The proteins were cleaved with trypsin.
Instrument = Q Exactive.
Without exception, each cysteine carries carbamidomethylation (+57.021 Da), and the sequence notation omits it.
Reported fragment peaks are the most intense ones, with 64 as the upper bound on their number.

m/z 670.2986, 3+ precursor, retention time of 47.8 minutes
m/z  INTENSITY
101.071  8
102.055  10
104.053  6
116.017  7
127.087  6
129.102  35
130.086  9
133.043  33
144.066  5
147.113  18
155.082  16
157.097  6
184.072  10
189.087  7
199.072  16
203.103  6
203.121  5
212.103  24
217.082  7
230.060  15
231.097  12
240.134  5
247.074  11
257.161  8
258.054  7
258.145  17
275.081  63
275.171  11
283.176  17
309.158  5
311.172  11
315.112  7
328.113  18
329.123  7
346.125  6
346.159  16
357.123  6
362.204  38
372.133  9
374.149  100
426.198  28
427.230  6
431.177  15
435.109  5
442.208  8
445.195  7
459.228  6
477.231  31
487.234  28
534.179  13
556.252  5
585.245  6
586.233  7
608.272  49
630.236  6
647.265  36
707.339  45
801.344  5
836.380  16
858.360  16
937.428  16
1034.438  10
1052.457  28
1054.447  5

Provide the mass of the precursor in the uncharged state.
2007.874 Da. Working: subtract the proton mass 1.00728 from the m/z, then multiply by 3.

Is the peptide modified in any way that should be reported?
No, there is none to report.

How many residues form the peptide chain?
A total of 18 residues.

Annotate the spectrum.
ion	m/z
y(1) +K	147.113
y(2) +Q	275.171
y(3) +S	362.204
y(4) +D	477.231
y(5) +M	608.272
y(6) +V	707.339
y(7) +E	836.380
y(8) +T	937.428
y(9) +D	1052.457
b(2) +CN	275.081
b(3) +V	374.149
b(4) +I	487.234
b(5) +C	647.265
b(7) +PG	801.344
b(8) +G	858.360
y(1)-H2O	129.102
y(1)-NH3	130.086
y(2)-H2O	257.161
y(2)-NH3	258.145
y(9)-H2O	1034.438
b(2)-NH3	258.054
b(3)-NH3	357.123
b(5)-NH3	630.236
b(10)-H2O	1054.447
a(1)	133.043
int PG-CO	127.087
int PG	155.082
int GV	157.097
int DT-CO	189.087
int DT-H2O	199.072
int TE-CO	203.103
int PGG	212.103
int DT	217.082
int TE	231.097
int MD	247.074
int PGGV	311.172
int CPG	315.112
int DTE-H2O	328.113
int DTE	346.125
int CPGG	372.133
int PGGVD	426.198
int VDTE	445.195
imm. Q	101.071
imm. E	102.055
imm. M	104.053

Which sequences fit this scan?
  CNVICPGGVDTEVMDSQK (confidence 99%)

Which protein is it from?
Oxidoreductase, short chain dehydrogenase/reductase family protein (FUT82_04375, A0A0B7GW07, Treponema phagedenis), residues 181 to 198.

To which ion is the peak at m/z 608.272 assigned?
Ion y(5) is the peak at m/z 608.272: the last 5 residues (MDSQK), charge 1+.